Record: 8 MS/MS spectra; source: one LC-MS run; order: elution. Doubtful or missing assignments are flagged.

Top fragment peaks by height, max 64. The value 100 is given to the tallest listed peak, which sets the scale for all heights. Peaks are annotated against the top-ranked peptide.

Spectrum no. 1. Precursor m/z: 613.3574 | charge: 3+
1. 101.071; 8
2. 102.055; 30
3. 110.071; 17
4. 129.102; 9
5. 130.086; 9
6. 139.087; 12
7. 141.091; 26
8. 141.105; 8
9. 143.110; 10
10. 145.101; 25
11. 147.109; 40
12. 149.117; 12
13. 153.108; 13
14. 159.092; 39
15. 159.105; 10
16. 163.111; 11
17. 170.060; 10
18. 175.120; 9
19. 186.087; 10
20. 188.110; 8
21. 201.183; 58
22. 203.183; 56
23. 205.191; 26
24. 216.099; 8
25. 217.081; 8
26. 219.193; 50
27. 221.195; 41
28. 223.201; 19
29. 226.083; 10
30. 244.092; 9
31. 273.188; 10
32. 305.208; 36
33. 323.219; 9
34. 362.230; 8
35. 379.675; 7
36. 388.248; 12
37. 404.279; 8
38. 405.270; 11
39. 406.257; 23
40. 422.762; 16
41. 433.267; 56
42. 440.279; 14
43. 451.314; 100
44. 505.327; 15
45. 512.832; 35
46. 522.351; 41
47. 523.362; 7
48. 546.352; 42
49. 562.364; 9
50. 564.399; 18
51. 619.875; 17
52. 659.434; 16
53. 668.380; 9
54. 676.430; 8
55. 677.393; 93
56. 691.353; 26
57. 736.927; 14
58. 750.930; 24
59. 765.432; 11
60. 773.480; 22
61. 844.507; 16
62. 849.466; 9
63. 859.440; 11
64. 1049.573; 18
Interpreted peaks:
mz,ion
451.314,y1 +K[iTRAQ8plex]
522.351,y2 +A
765.432,y4 +EN
433.267,b1 +[iTRAQ8plex]-Q
546.352,b2 +L
659.434,b3 +L
773.480,b4 +N
844.507,b5 +A
505.327,y2-NH3
405.270,a1
101.071,imm(Q)
102.055,imm(E)
305.208,cleaved tag
Interpretation: [iTRAQ8plex]-QLLNALDENAK[iTRAQ8plex] as its M+1 isotope, probability 0.99
PTMs: an iTRAQ 8-plex tag on the N-terminus and an iTRAQ 8-plex tag on K11
Explained intensity: 29%
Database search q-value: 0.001
Precursor neutral mass: 1837.050 Da (M+1 peak)
Order not fixed by the main ion series: L6-D7, E8-N9

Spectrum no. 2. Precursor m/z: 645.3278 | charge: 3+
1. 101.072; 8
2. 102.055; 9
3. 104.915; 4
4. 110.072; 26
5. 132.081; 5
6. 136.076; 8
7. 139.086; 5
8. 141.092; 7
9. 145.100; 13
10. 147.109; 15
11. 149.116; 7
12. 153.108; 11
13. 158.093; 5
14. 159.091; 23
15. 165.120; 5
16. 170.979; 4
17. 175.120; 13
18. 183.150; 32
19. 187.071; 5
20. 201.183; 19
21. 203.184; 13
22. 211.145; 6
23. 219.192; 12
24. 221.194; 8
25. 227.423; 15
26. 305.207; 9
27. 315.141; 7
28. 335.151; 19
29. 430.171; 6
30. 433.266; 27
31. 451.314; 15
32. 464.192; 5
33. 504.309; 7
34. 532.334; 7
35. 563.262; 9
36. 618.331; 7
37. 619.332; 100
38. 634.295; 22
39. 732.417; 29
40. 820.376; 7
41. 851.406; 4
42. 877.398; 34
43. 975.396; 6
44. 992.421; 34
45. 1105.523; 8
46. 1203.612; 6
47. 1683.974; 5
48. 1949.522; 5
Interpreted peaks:
mz,ion
175.120,y1 +R
335.151,y2 +C[Carbamidomethyl]
464.192,y3 +E
563.262,y4 +V
634.295,y5 +A
820.376,y6 +W
877.398,y7 +G
992.421,y8 +N[Deamidated]
1105.523,y9 +I
433.266,b1 +[iTRAQ8plex]-Q
504.309,b2 +A
619.332,b3 +D
732.417,b4 +I
158.093,y1-NH3
975.396,y8-NH3
183.150,internal-IP-CO
187.071,internal-AD
211.145,internal-IP
430.171,internal-N[Deamidated]GWA
101.072,imm(Q)
102.055,imm(E)
159.091,imm(W)
Interpretation: [iTRAQ8plex]-QADIPIN[Deamidated]GWAVEC[Carbamidomethyl]R, probability 0.90
PTMs: an iTRAQ 8-plex tag on the N-terminus, deamidation on N7 and carbamidomethylation on C13
Explained intensity: 63%
Precursor neutral mass: 1932.962 Da
Order not fixed by the main ion series: none

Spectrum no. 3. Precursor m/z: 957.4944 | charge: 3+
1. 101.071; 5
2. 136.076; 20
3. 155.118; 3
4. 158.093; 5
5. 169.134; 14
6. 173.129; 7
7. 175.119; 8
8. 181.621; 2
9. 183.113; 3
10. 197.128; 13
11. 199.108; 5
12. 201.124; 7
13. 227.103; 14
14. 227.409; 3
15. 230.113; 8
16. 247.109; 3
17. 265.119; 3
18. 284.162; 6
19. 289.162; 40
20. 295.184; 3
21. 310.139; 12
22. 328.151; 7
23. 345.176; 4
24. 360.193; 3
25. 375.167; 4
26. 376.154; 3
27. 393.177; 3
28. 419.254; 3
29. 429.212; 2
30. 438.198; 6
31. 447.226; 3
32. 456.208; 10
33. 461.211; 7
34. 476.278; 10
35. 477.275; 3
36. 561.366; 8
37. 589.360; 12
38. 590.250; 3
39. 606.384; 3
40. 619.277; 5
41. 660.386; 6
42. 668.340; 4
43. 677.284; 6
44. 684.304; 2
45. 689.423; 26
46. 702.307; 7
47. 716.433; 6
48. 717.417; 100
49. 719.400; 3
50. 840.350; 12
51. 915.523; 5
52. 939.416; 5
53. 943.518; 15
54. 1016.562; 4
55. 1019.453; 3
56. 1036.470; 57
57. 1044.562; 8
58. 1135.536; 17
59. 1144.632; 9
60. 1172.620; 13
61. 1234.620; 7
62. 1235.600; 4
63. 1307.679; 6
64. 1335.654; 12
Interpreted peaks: nothing assigned
Interpretation: unidentified
Precursor neutral mass: 2869.461 Da

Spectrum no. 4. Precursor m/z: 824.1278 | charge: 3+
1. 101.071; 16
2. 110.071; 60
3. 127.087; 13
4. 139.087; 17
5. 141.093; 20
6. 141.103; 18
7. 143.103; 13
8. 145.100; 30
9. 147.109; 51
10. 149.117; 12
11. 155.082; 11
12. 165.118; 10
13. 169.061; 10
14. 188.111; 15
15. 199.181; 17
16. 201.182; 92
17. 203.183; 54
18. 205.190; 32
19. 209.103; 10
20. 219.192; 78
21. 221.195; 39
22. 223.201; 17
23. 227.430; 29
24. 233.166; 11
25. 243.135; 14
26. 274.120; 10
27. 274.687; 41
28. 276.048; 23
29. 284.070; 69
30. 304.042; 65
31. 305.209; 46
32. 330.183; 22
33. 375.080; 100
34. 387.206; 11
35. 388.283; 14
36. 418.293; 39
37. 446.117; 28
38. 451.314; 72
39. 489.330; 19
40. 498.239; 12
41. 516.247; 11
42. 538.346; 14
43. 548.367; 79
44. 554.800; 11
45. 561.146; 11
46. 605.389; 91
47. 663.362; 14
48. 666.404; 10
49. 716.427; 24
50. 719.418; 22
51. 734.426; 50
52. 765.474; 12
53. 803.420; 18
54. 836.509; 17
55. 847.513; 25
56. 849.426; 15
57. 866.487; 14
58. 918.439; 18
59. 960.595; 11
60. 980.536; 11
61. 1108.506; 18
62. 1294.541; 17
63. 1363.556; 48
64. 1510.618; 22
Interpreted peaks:
mz,ion
451.314,y1 +K[iTRAQ8plex]
538.346,y2 +S
666.404,y3 +Q
765.474,y4 +V
836.509,y5 +A
418.293,b1 +[iTRAQ8plex]-I
489.330,b2 +A
719.418,b4 +TE
866.487,b5 +F
980.536,b6 +N
101.071,imm(Q)
110.071,imm(H)
305.209,cleaved tag
Interpretation: [iTRAQ8plex]-IATEFNQLQFHAVQSK[iTRAQ8plex] as its M+1 isotope, probability 0.98
PTMs: an iTRAQ 8-plex tag on the N-terminus and an iTRAQ 8-plex tag on K16
Explained intensity: 19%
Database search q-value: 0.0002
Precursor neutral mass: 2469.362 Da (M+1 peak)
Order not fixed by the main ion series: T3-E4, Q7-H11

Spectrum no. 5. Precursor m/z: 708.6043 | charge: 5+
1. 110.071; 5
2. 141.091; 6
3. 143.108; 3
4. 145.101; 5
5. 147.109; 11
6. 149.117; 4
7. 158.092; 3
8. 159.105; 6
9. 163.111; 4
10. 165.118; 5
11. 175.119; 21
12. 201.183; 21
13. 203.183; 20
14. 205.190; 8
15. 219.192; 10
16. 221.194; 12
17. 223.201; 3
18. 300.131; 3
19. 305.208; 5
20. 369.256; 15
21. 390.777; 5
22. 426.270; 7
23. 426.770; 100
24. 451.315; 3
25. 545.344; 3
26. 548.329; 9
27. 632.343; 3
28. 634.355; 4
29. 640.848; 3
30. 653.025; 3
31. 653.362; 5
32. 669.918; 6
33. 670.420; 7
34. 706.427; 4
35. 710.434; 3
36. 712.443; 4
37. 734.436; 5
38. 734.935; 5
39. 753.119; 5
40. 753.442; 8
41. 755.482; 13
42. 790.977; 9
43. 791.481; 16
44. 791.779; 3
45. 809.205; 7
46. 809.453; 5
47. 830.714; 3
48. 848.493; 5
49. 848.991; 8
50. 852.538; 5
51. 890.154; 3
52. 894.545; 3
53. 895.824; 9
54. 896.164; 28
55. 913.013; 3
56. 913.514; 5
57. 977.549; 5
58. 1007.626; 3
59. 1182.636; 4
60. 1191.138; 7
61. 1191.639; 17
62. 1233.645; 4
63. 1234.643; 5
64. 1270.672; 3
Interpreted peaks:
mz,ion
175.119,y1 +R
545.344,y5
755.482,y7 +PI
669.918,y12^2
734.436,y13^2 +E
790.977,y14^2 +I
848.493,y15^2 +D
913.013,y16^2 +E
753.119,y17^3 +K[iTRAQ8plex]
895.824,y21^3
369.256,b1^2 +[iTRAQ8plex]-K[iTRAQ8plex]
852.538,b2 +D
426.770,b2^2
640.848,b6^2
653.025,b9^3 +K[iTRAQ8plex]ED
158.092,y1-NH3
894.545,y8-NH3
1007.626,y9-NH3
632.343,b6-NH3^2
1191.639,b13-H2O^2
653.362,b9^3 isotope
670.420,y12^2 isotope
734.935,y13^2 isotope
791.481,y14^2 isotope
848.991,y15^2 isotope
896.164,y21^3 isotope
913.514,y16^2 isotope
Interpretation: [iTRAQ8plex]-K[iTRAQ8plex]DPSEDK[iTRAQ8plex]EDIESNLLRPIGVTLR as its M+2 isotope, probability 0.99
PTMs: an iTRAQ 8-plex tag on the N-terminus, an iTRAQ 8-plex tag on K1 and an iTRAQ 8-plex tag on K7
Explained intensity: 58%
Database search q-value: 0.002
Precursor neutral mass: 3537.985 Da (M+2 peak)
Order not fixed by the main ion series: P3-D6, S12-R16, P17-I18, G19-L22

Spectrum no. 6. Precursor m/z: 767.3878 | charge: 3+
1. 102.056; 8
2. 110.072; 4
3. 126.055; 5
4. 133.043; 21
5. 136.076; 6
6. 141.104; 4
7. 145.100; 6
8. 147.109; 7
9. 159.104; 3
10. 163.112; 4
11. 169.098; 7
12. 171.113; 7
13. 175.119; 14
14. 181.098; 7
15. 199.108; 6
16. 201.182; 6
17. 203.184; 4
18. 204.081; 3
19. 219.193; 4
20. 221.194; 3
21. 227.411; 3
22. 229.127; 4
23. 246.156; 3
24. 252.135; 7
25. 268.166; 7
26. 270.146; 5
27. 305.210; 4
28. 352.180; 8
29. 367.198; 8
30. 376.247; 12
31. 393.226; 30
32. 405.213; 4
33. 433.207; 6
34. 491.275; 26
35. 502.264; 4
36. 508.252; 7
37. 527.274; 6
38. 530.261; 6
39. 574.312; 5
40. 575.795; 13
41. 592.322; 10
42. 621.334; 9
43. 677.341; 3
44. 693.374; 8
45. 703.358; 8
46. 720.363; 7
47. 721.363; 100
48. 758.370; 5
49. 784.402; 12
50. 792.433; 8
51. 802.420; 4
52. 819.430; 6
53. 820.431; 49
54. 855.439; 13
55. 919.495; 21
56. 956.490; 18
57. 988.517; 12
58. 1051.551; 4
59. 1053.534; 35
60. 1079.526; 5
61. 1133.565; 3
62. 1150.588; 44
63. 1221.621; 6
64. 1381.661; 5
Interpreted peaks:
mz,ion
175.119,y1 +R
246.156,y2 +A
393.226,y3 +F
508.252,y4 +D
621.334,y5 +I
784.402,y6 +Y
855.439,y7 +A
956.490,y8 +T
1053.534,y9 +P
527.274,y9^2
575.795,y10^2 +P
1221.621,y11 +A
1381.661,y12 +C[Carbamidomethyl]
376.247,b1 +[iTRAQ8plex]-A
491.275,b2 +D
592.322,b3 +T
721.363,b4 +E
820.431,b5 +V
919.495,b6 +V
1079.526,b7 +C[Carbamidomethyl]
1150.588,b8 +A
229.127,y2-NH3
1133.565,y10-NH3
574.312,b3-H2O
703.358,b4-H2O
802.420,b5-H2O
693.374,a4
792.433,a5
169.098,internal-AP
171.113,internal-PT-CO
181.098,internal-PT-H2O
199.108,internal-PT
252.135,internal-PTA-H2O
270.146,internal-PTA
367.198,internal-APPT
433.207,internal-PTAY
530.261,internal-PPTAY
102.056,imm(E)
133.043,imm(C(cam))
136.076,imm(Y)
305.210,cleaved tag
Interpretation: [iTRAQ8plex]-ADTEVVC[Carbamidomethyl]APPTAYIDFAR, probability 0.99
PTMs: an iTRAQ 8-plex tag on the N-terminus and carbamidomethylation on C7
Explained intensity: 83%
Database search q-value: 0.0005
Precursor neutral mass: 2299.142 Da
Termini: one end was not made by the enzyme
Order not fixed by the main ion series: none

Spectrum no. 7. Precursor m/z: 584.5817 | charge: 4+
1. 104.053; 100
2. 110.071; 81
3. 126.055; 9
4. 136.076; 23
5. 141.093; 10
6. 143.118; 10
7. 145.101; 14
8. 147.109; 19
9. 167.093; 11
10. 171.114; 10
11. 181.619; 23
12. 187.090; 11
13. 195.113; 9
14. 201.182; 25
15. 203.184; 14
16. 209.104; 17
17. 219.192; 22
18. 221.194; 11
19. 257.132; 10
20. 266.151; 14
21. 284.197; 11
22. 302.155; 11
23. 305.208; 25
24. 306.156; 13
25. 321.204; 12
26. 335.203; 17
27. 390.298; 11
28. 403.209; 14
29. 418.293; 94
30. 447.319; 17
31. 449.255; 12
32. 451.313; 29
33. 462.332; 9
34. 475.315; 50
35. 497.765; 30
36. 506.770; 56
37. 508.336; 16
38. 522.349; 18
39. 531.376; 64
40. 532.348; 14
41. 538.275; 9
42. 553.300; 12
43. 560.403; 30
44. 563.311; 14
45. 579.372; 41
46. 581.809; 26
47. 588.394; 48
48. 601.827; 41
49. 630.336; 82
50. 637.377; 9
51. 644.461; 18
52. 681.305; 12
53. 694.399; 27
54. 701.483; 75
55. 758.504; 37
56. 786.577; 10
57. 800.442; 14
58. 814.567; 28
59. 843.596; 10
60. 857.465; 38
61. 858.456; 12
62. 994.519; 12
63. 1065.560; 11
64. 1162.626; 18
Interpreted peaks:
mz,ion
451.313,y1 +K[iTRAQ8plex]
522.349,y2 +A
694.399,y3 +D[Carbamidomethyl]
857.465,y4 +Y
994.519,y5 +H
497.765,y5^2
1065.560,y6 +A
1162.626,y7 +P
581.809,y7^2
630.336,y8^2 +P
418.293,b1 +[iTRAQ8plex]-L
531.376,b2 +I
644.461,b3 +L
701.483,b4 +G
814.567,b5 +L
390.298,a1
786.577,a5
143.118,internal-LG-CO
171.114,internal-LG
195.113,internal-PP
209.104,internal-AH
266.151,internal-PPA
284.197,internal-ILG
302.155,internal-GLM
306.156,internal-PAH
403.209,internal-PPAH
104.053,imm(M)
110.071,imm(H)
136.076,imm(Y)
Interpretation: [iTRAQ8plex]-LILGLMMPPAHYD[Carbamidomethyl]AK[iTRAQ8plex], probability 0.55; else [iTRAQ8plex]-LILGLMMPPAH[Carbamidomethyl]YDAK[iTRAQ8plex], probability 0.10; else another sequence or form, probability 0.35
Precursor neutral mass: 2334.298 Da

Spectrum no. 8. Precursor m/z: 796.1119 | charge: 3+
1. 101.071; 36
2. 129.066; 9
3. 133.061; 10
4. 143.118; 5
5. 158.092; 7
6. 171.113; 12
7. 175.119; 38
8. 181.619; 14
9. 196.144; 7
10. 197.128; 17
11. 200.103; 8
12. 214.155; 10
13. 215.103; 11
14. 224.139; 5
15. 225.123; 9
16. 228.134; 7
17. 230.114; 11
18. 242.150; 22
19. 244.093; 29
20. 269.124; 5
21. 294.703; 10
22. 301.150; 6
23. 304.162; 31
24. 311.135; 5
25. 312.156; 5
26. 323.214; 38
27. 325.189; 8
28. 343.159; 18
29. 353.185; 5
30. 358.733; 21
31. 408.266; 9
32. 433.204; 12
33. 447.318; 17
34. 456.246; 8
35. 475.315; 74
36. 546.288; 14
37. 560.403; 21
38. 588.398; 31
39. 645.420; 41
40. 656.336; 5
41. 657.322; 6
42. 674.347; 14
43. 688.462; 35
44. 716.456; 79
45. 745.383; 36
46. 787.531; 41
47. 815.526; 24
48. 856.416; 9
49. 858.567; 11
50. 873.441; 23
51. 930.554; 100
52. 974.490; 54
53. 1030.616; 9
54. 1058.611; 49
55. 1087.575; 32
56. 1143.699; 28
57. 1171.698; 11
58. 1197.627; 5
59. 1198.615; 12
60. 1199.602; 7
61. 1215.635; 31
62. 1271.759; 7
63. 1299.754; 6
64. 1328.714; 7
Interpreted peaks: nothing assigned
Interpretation: unidentified
Precursor neutral mass: 2385.314 Da

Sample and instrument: The sample comes from Capra hircus. Recorded for this sample: strain: Anhui white goat; material: ovary; itraq mix: prepubertal and pubertal ovaries. Enzymatic digestion was performed using trypsin. Which instrument? Q Exactive HF.